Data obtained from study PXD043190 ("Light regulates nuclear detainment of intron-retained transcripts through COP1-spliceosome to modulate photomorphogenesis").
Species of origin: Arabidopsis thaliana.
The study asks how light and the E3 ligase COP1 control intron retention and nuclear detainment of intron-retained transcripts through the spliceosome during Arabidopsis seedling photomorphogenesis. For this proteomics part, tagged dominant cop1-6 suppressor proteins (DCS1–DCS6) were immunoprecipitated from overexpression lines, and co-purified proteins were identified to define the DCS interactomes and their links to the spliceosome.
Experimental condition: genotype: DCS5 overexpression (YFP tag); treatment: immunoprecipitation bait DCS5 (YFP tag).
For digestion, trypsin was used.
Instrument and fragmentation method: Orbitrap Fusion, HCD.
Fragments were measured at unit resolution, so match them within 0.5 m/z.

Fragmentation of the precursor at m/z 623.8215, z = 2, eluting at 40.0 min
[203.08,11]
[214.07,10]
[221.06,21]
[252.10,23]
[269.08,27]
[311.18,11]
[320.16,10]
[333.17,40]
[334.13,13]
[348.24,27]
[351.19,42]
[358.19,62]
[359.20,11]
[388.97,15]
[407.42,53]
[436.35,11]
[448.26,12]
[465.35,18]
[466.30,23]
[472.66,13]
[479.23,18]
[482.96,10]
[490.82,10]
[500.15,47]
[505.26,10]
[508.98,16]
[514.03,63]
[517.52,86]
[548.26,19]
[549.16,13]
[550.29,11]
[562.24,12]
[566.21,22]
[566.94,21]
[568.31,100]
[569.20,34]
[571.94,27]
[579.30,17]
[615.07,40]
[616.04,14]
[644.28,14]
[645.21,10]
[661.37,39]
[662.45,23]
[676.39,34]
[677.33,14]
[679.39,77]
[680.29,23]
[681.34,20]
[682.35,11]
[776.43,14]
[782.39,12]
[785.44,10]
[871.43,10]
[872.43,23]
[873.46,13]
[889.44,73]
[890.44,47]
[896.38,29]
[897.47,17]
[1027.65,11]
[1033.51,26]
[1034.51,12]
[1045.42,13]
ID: NVHNTIPLHMA, almost certain, 99%
Modifications: none; Theoretical neutral mass: 1245.6288 Da; Error: -0.3 ppm; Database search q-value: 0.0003; Neutral mass: 1245.628 Da; Termini: one end was not made by the enzyme; Residues whose order the peaks leave open: M10-A11
What each peak is:
| m/z | ion |
|---|---|
| 203.08 | y2-H2O |
| 214.07 | b2 |
| 221.06 | y2 |
| 333.17 | b3-H2O |
| 351.19 | b3 |
| 358.19 | y3 |
| 359.20 | y3 13C |
| 448.26 | b4-NH3 |
| 465.35 | b4 |
| 514.03 | b9^2 |
| 517.52 | y9^2 |
| 548.26 | b5-H2O |
| 566.21 | b5 |
| 566.94 | y10^2 |
| 568.31 | y5 |
| 569.20 | y5 13C |
| 615.07 | parent-H2O^2 |
| 661.37 | b6-H2O |
| 679.39 | b6 |
| 680.29 | b6 13C |
| 681.34 | y6 |
| 682.35 | y6 13C |
| 776.43 | b7 |
| 782.39 | y7 |
| 871.43 | b8-H2O |
| 872.43 | b8-NH3 |
| 873.46 | b8-NH3 13C |
| 889.44 | b8 |
| 890.44 | b8 13C |
| 896.38 | y8 |
| 897.47 | y8 13C |
| 1033.51 | y9 |
| 1034.51 | y9 13C |